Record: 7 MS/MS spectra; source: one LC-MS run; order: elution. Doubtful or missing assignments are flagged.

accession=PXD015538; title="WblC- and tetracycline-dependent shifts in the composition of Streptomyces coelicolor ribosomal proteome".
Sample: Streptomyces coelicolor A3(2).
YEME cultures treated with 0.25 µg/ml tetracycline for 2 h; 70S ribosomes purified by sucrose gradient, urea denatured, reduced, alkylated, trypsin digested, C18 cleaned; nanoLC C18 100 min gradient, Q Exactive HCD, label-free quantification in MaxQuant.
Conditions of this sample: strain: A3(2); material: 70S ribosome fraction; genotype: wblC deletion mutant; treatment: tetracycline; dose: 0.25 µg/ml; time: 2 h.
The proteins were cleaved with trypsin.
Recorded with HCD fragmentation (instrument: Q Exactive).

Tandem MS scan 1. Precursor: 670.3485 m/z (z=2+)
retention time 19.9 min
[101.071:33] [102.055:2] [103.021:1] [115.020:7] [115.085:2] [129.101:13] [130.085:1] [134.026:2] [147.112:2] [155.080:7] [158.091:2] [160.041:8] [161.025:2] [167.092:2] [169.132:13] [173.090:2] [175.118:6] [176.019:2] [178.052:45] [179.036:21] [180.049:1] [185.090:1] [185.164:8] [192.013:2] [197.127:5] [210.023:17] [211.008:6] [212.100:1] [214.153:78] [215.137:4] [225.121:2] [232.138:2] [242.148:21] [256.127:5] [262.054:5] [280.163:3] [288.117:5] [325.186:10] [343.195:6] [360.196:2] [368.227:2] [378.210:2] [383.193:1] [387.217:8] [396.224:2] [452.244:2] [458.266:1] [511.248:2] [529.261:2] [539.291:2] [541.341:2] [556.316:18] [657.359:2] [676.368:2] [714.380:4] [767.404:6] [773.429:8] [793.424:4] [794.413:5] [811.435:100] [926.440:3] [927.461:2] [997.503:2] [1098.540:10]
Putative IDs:
- [+57.0215]-ALTADPGTPVQGR [70%]
Identified fragments:
a1	101.071
PG internal	155.080
y1-NH3	158.091
PV-CO internal	169.132
TA internal	173.090
y1	175.118
PV internal	197.127
a2	214.153
LT internal	215.137
y2	232.138
b2	242.148
PGT internal	256.127
TAD internal	288.117
b3-H2O	325.186
b3	343.195
y3	360.196
b4-H2O	396.224
PGTPV internal	452.244
b5-H2O	511.248
b5	529.261
y5-NH3	539.291
y5	556.316
y6	657.359
y7	714.380
y8-H2O	793.424
y8-NH3	794.413
y8	811.435
y10	997.503
y11	1098.540

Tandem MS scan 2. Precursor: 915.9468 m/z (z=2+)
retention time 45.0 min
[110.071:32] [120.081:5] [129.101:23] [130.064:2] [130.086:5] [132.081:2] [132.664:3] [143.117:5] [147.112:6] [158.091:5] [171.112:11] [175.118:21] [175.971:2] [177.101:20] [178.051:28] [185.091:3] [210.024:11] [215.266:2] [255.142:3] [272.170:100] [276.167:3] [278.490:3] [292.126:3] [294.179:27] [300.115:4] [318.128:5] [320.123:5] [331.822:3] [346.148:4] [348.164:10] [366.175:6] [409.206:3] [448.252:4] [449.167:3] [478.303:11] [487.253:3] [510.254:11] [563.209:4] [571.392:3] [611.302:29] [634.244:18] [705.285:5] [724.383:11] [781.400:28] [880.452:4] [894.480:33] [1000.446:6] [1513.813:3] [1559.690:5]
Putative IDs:
- [+57.0215]-FDENAAVILKNDGDPR [40%]
Identified fragments:
Imm-F	120.081
y1-NH3	158.091
y1	175.118
a1	177.101
y2-NH3	255.142
y2	272.170
a2	292.126
b2	320.123
b3	449.167
b4	563.209
b5	634.244
b6	705.285

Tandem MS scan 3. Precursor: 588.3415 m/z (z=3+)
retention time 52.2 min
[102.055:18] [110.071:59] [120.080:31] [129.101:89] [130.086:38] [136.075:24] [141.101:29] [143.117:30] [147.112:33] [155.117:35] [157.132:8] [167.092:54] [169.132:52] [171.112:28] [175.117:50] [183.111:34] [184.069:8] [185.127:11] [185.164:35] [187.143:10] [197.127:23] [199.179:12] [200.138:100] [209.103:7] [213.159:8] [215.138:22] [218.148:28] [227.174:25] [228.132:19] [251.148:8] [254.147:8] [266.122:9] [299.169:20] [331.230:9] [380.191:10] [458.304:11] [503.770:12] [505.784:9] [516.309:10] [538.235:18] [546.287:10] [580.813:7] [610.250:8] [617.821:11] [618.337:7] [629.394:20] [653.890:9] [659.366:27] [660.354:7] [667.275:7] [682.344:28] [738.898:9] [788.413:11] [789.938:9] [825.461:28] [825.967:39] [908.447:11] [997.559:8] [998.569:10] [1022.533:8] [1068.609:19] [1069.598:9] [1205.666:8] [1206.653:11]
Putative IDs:
- LGGSAAH[+57.0215]EKLLLANLAK [35%]
- LGGSAAHEK[+57.0215]LLLANLAK [30%]
- LGGSAAHE[+57.0215]KLLLANLAK [5%]
These differ only in where the modification sits.
Identified fragments, assuming the first:
Imm-E	102.055
Imm-H	110.071
y1-H2O	129.101
y1-NH3	130.086
a2	143.117
y1	147.112
b2	171.112
a3	200.138
y2	218.148
b3	228.132
LAN internal	299.169
y3	331.230
y5	516.309
y6	629.394
y11(2+)	653.890
y16(2+)	825.461
y16(2+) M+1	825.967
b9	908.447

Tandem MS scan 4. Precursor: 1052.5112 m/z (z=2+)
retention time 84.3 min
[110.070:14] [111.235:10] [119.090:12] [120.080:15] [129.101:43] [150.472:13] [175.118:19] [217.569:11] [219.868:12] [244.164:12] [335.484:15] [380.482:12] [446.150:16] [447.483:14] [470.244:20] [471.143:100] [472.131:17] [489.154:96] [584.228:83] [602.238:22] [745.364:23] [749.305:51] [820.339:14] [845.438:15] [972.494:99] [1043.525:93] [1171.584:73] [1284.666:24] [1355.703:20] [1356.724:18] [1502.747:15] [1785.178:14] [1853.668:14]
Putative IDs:
- [+43.0058]-GGDDTLFALQAGAVQFGTHR [90%]
Modified residues: carbamylation on the N-terminus
Bonds covered: 10 of 19
Residues whose order the peaks leave open: G1-T5, G12-V14, Q15-F16, G17-H19
Identified fragments:
Imm-H	110.070
Imm-F	120.080
y1	175.118
y4	470.244
b5-H2O	471.143
b5	489.154
b6-H2O	584.228
b6	602.238
y6	745.364
b7	749.305
b8	820.339
y9	972.494
y10	1043.525
y11	1171.584
y12	1284.666
y13	1355.703

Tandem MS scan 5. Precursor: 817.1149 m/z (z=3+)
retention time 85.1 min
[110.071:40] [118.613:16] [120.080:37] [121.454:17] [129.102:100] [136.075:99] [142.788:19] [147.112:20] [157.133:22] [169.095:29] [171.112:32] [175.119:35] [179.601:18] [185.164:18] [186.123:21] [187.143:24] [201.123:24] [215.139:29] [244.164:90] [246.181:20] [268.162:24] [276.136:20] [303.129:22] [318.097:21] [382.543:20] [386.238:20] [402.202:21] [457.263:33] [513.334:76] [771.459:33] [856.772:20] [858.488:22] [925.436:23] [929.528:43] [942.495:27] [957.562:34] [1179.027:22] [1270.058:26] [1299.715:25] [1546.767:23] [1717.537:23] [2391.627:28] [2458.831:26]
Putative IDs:
- LGAEQTSILHVGEGVVSPLSTVVR selected as M+1 [90%]
Modified residues: none
Bonds covered: 6 of 23
Residues whose order the peaks leave open: L1-G2, A3-V11, G12-V15, P18-V23
Identified fragments:
Imm-H	110.071
b2	171.112
y1	175.119
y7(2+)	386.238
y7	771.459
y8	858.488
y9	957.562
y13	1299.715

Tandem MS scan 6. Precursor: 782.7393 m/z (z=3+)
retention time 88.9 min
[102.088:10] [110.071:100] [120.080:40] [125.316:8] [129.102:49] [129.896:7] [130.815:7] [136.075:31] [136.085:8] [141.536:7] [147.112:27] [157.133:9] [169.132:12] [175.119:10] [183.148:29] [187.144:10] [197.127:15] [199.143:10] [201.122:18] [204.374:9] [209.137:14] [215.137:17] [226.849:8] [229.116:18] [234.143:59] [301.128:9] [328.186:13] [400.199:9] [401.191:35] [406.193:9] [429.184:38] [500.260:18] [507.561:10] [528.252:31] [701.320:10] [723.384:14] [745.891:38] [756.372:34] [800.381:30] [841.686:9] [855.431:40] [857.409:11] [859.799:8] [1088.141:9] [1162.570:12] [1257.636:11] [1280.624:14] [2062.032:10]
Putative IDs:
- AGYHVVEVPITFVERELGDSK selected as M+1 [90%]
Modified residues: none
Bonds covered: 8 of 20
Residues whose order the peaks leave open: A1-H4, V6-E7, P9-I10, T11-L17, G18-D19
Identified fragments:
Imm-H	110.071
Imm-F	120.080
y1-H2O	129.102
Imm-Y	136.075
y1	147.112
VP-CO internal	169.132
IT-CO internal	187.144
VP internal	197.127
VV internal	199.143
VE-CO internal	201.122
IT internal	215.137
VE internal	229.116
y2	234.143
YH internal	301.128
VVE internal	328.186
a4	401.191
y4	406.193
b4	429.184
a5	500.260
b5	528.252
y13(2+)	745.891
b7	756.372
b8	855.431
y10-NH3	1162.570
y11	1280.624

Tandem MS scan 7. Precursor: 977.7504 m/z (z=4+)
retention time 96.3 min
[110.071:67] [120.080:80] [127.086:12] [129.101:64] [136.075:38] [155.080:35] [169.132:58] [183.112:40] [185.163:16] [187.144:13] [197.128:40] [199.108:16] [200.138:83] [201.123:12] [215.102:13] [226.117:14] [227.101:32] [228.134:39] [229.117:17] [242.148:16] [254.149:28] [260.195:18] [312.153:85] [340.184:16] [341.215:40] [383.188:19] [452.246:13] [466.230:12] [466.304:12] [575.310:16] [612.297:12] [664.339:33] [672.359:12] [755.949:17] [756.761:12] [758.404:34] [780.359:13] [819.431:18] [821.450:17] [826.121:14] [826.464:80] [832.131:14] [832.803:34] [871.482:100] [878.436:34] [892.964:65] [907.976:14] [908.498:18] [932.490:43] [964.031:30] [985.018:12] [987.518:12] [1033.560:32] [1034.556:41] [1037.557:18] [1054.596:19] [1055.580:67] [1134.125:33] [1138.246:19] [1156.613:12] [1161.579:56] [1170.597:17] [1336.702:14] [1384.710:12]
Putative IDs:
- VIGPVVDVEFPVDAM[+15.9949]PEIYNALHVEVADPAKEGELK selected as M+2 [60%]
Identified fragments:
Imm-H	110.071
Imm-F	120.080
y1-H2O	129.101
Imm-Y	136.075
a2	185.163
GPV internal	254.149
y2	260.195
PVD internal	312.153
PEI internal	340.184
PVDA internal	383.188
b5	466.304
y5	575.310
PAKEGE internal	612.297
y8	871.482
b9	908.498
b10-H2O	1037.557
b10	1055.580
y11	1156.613
y21(2+)	1161.579
y13	1384.710